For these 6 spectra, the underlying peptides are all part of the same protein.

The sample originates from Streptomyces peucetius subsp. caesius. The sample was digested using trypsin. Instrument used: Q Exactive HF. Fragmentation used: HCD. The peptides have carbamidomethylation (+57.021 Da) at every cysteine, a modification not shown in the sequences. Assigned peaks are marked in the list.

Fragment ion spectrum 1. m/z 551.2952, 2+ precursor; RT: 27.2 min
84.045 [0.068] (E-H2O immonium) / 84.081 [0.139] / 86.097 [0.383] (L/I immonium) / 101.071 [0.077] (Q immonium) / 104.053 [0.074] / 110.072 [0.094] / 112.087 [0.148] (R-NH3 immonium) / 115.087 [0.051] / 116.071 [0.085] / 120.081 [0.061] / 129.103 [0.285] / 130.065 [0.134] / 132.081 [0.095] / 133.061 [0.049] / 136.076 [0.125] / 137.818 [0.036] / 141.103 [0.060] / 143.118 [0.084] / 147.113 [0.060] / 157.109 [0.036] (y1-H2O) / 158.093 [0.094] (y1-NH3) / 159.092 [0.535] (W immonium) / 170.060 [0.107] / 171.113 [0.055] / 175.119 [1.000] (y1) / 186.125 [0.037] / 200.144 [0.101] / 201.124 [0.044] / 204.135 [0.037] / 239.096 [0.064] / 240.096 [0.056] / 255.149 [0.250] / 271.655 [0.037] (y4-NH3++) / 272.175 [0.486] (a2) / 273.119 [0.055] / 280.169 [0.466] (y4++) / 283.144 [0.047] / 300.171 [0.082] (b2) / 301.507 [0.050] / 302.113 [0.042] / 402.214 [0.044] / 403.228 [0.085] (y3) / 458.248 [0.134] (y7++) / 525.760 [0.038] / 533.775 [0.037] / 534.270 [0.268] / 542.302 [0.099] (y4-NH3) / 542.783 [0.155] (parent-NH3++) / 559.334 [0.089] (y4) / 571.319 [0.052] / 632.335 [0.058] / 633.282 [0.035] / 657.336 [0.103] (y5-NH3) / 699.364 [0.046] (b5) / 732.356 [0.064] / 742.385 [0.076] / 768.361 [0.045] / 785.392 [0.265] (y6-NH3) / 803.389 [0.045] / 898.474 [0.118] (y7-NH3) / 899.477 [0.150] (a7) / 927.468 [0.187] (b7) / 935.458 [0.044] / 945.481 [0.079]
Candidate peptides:
1. WLQDRVER (prob. 0.98)

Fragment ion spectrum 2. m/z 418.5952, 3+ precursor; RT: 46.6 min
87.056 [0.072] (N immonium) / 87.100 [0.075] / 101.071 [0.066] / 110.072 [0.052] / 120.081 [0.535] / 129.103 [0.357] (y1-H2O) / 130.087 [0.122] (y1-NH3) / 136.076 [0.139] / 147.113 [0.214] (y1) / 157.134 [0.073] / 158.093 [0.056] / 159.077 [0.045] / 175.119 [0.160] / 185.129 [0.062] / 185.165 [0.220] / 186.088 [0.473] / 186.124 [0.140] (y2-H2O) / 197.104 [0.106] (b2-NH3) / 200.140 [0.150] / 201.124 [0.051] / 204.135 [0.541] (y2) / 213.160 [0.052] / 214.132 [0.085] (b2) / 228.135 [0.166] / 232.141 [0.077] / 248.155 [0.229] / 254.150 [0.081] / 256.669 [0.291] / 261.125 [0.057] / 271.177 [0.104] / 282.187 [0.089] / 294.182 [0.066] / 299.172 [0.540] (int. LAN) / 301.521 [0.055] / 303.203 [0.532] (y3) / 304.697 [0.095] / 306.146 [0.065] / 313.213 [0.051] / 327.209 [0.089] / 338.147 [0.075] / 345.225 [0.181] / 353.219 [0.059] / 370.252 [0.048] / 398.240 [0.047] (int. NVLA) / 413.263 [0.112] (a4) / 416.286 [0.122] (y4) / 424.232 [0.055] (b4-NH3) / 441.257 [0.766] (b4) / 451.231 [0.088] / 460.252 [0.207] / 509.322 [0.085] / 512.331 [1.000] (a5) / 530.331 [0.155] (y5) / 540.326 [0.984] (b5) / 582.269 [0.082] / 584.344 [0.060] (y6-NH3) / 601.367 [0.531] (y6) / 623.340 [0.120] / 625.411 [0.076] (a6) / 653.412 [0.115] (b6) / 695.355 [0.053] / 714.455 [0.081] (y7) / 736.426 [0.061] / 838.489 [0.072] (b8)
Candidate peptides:
1. GRLNVLANIVGK (prob. 0.99)

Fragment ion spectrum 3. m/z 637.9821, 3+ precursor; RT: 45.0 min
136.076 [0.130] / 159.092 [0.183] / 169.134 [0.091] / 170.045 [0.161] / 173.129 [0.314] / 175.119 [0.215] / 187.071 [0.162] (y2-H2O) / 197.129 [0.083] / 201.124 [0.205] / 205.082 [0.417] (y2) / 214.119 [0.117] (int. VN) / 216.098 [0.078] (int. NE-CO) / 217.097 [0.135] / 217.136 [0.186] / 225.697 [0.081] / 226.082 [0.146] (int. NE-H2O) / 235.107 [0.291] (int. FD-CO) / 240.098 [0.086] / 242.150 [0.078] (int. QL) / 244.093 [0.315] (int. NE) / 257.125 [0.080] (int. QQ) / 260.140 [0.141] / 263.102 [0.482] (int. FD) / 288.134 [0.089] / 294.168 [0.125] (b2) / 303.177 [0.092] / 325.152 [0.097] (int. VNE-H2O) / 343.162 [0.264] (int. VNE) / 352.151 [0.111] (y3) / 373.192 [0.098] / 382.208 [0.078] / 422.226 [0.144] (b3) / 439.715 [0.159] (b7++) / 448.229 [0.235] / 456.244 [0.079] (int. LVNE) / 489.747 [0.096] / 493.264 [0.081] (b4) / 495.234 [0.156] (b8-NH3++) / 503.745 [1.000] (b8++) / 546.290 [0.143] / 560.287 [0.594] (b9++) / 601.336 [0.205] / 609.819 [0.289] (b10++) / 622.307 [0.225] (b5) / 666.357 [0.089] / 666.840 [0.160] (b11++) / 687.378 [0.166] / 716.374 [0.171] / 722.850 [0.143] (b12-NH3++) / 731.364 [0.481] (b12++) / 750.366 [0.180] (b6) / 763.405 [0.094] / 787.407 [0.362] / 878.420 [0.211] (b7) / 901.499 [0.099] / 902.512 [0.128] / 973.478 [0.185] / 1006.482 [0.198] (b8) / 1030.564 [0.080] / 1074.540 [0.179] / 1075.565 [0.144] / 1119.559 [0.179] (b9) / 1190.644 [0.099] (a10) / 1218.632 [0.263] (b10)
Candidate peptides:
1. RHQAEQQQLVNEVFDA (prob. 0.99)

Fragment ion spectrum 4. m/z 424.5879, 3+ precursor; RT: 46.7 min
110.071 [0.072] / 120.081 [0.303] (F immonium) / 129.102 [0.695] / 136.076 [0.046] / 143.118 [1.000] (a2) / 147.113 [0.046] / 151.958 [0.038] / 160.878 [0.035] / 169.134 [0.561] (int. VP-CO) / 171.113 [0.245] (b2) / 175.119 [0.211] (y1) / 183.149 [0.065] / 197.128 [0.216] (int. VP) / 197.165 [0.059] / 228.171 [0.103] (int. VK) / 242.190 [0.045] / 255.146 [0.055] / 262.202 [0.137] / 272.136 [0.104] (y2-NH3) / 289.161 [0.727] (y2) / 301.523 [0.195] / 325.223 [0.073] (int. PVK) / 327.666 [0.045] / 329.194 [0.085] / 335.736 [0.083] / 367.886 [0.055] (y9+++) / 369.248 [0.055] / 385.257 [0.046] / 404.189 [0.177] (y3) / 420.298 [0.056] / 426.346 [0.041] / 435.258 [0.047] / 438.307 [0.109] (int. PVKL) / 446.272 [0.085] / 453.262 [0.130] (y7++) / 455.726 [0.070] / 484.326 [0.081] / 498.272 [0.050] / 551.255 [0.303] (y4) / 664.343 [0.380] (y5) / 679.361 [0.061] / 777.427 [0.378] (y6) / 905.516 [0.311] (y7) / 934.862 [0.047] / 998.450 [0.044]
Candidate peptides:
1. AVPVKLLFDNR (prob. 0.99)

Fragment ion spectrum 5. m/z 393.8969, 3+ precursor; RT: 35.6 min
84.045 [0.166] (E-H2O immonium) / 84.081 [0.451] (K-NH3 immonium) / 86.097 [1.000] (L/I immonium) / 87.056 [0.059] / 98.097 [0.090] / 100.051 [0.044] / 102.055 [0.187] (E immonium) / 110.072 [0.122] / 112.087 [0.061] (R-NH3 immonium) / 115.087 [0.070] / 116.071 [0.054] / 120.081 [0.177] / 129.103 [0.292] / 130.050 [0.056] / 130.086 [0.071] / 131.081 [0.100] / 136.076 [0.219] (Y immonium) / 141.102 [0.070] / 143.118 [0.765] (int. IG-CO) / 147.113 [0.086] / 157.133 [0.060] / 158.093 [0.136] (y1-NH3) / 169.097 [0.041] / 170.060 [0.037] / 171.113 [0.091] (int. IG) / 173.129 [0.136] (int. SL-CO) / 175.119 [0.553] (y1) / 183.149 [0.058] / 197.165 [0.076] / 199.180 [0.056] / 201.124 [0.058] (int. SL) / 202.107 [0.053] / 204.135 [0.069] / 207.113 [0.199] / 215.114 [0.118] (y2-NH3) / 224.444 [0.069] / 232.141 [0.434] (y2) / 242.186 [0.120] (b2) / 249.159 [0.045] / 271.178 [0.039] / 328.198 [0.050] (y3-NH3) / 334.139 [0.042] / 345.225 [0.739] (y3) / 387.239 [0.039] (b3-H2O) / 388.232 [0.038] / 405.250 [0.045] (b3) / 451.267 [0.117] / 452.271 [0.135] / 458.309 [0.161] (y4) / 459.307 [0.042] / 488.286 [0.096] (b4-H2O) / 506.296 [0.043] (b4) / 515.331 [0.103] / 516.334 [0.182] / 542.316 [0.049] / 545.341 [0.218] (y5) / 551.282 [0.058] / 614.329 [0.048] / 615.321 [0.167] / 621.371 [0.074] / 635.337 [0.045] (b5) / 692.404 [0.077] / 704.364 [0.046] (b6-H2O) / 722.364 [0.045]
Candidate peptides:
1. KLYTESLIGR (prob. 0.99)

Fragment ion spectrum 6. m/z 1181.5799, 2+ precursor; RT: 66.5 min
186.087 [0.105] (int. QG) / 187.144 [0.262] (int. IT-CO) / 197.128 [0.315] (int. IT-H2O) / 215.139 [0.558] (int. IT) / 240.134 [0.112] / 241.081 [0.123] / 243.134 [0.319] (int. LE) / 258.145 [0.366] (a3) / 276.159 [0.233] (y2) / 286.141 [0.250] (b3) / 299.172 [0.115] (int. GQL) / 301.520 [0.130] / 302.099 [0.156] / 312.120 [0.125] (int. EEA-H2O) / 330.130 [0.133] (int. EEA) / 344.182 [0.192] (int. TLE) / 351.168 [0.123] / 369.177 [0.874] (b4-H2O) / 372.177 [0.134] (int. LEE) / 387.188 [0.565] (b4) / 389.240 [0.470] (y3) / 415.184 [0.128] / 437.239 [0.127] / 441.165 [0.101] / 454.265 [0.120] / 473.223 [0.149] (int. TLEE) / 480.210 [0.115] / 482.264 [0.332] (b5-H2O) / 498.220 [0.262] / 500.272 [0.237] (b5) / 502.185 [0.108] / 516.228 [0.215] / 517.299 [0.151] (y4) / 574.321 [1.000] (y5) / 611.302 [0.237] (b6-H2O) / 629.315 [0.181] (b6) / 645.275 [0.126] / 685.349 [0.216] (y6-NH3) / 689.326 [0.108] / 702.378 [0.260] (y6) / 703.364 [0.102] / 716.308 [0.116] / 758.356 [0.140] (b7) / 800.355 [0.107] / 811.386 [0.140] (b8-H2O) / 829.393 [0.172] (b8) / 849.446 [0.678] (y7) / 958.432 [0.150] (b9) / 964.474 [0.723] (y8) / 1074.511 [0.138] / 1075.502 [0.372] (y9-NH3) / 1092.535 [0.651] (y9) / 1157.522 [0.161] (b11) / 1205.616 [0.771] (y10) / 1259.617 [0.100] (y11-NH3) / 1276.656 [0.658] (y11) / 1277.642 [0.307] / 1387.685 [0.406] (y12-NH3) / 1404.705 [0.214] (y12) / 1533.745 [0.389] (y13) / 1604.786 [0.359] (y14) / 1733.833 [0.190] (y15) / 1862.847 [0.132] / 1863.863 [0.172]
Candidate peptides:
1. GDITLEEAEQALQDFQGQLEK (prob. 0.99)

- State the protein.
  Multifunctional oxoglutarate decarboxylase/oxoglutarate dehydrogenase thiamine pyrophosphate-binding subunit/dihydrolipoyllysine-residue succinyltransferase subunit (OGH68_24680, A0ABY6IBF5).

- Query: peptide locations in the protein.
  AVPVKLLFDNR (172-182), WLQDRVER (505-512), GRLNVLANIVGK (584-595), KLYTESLIGR (810-819), GDITLEEAEQALQDFQGQLEK (820-840), RHQAEQQQLVNEVFDA (1246-1261).

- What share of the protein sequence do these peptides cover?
  Covered residues: 78/1261 (6%).